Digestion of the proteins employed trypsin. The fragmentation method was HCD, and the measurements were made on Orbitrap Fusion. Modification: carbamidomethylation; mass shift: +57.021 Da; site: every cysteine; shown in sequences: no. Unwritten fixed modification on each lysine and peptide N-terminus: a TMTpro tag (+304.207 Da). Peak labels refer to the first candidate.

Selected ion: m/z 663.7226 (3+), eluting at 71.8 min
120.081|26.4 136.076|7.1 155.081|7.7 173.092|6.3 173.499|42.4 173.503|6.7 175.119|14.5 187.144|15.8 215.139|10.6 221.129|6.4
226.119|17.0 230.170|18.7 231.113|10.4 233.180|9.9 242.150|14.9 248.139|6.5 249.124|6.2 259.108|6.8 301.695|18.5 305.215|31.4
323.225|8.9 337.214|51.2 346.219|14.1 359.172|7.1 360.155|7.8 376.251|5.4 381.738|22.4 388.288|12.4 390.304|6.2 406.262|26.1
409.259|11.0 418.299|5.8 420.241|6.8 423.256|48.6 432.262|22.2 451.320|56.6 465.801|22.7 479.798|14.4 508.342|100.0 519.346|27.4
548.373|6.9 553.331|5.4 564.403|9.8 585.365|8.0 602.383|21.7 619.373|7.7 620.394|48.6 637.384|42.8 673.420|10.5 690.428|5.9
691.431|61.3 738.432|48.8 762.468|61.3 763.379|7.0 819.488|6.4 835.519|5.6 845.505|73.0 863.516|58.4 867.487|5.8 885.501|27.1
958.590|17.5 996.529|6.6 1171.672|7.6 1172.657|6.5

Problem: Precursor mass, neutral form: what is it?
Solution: 1988.146 Da, calculated as (m/z − 1.00728) × 3.

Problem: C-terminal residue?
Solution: K = lysine.

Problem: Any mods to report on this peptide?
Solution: Nope.

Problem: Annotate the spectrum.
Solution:
* 120.08 = F immonium
* 155.08 = internal TA-H2O
* 173.09 = internal TA
* 187.14 = internal IT-CO
* 215.14 = internal IT
* 221.13 = internal FT-CO
* 231.11 = internal FT-H2O
* 242.15 = internal LQ
* 249.12 = internal FT
* 305.22 = intact tag
* 406.26 = b1
* 451.32 = y1
* 508.34 = y2
* 519.35 = b2
* 602.38 = b3-H2O
* 619.37 = y3-H2O
* 620.39 = b3
* 637.38 = y3
* 673.42 = b4-H2O
* 691.43 = b4
* 738.43 = y4
* 762.47 = b5
* 835.52 = a6
* 845.51 = b6-H2O
* 863.52 = b6
* 867.49 = y5-H2O
* 885.50 = y5
* 958.59 = b7-H2O
* 996.53 = y6-NH3

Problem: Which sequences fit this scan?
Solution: TITAATLQFTEGK, probability 99%

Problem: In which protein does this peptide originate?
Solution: Spectrin beta chain (LOC314251, A6HCB4), residues 586 to 598; it is shared, with other genes numbering 1.

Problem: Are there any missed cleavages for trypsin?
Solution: Zero missed sites.